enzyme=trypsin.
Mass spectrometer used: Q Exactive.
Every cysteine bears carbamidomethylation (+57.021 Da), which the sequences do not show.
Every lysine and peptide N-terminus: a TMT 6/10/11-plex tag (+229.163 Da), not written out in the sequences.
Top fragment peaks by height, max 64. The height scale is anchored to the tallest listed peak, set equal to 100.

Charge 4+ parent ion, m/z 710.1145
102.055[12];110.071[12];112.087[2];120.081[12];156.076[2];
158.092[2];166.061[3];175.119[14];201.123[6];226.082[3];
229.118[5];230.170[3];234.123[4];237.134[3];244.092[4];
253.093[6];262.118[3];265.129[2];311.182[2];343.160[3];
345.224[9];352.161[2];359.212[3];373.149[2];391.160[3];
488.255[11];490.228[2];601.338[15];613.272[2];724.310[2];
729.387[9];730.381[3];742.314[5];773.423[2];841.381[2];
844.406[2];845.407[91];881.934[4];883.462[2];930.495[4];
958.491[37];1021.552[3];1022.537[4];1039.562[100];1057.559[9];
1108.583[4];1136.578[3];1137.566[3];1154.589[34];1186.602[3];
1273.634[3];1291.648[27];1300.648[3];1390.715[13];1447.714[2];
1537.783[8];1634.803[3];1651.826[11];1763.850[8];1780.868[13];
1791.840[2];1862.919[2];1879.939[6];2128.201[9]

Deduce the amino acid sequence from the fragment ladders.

The precursor has m/z 710.1145 and charge 4+, which gives a neutral mass of 2836.429 Da.

y series | from C-terminus | start H2O + H+ (19.018):
y1 175.119: +156.101 = R
y3 345.224: +170.105 = possibly A + V, or G + L/I
y? 729.387: +384.163 = a gap, left open
y? 1039.562: +310.175 = a gap, left open
y? 1154.589: +115.027 = tentatively D
y? 1291.648: +137.059 = H
y? 1390.715: +99.067 = V
y? 1537.783: +147.068 = F
y? 1651.826: +114.043 = N
y? 1780.868: +129.042 = E
y? 1879.939: +99.071 = V
The whole peptide (MH+) lies 957.50 above the last y ion, matching a gap, left open

The b series goes from the N-terminus, and its starting value is a proton (1.007):
b1 359.212: +358.205 = E with the terminal +229.16
b2 488.255: +129.043 = E
b3 601.338: +113.083 = L/I
b4 730.381: +129.043 = E
b5 845.407: +115.026 = D
b6 958.491: +113.084 = L/I
b7 1057.559: +99.068 = V
b8 1186.602: +129.043 = E
b9 1300.648: +114.046 = N
b10 1447.714: +147.066 = F

Putting the steps together: EELEDLVENFVH(115.027 Da)(310.175 Da)(384.163 Da)(170.105 Da)R. This is not a full sequence. I and L are not distinguished.

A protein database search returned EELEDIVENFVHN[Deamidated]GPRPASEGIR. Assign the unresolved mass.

Gap 115.027 -> N[Deamidated] (115.027)
Gap 310.175 -> GPR (310.175)
Gap 384.163 -> PASE (384.164)
Gap 170.105 -> GI (170.106)
The whole peptide comes to 2836.419 Da, against 2836.429 measured.

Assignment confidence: high
Interpreted peaks:
  175.119 y1
  345.224 y3
  729.387 y7
  1039.562 y10
  1154.589 y11
  1291.648 y12
  1390.715 y13
  1537.783 y14
  1651.826 y15
  1780.868 y16
  1879.939 y17
  359.212 b1
  488.255 b2
  601.338 b3
  730.381 b4
  845.407 b5
  958.491 b6
  1057.559 b7
  1186.602 b8
  1300.648 b9
  1447.714 b10
  158.092 y1-17
  1021.552 y10-18
  1022.537 y10-17
  1136.578 y11-18
  1137.566 y11-17
  1273.634 y12-18
  1634.803 y15-17
  1763.850 y16-17
  881.934 y16-18(2+)
  1862.919 y17-17
  930.495 a6
  201.123 int(DI-28)
  226.082 int(EN-18)
  229.118 int(DI)
  234.123 int(NF-28)
  237.134 int(VH)
  244.092 int(EN)
  253.093 int(HN[Deamidated])
  262.118 int(NF)
  311.182 int(GPR)
  343.160 int(VEN)
  352.161 int(VHN[Deamidated])
  373.149 int(ENF-18)
  391.160 int(ENF)
  490.228 int(VENF)
  102.055 imm. E
  110.071 imm. H
  112.087 imm. R-17
  120.081 imm. F
  230.170 cleaved tag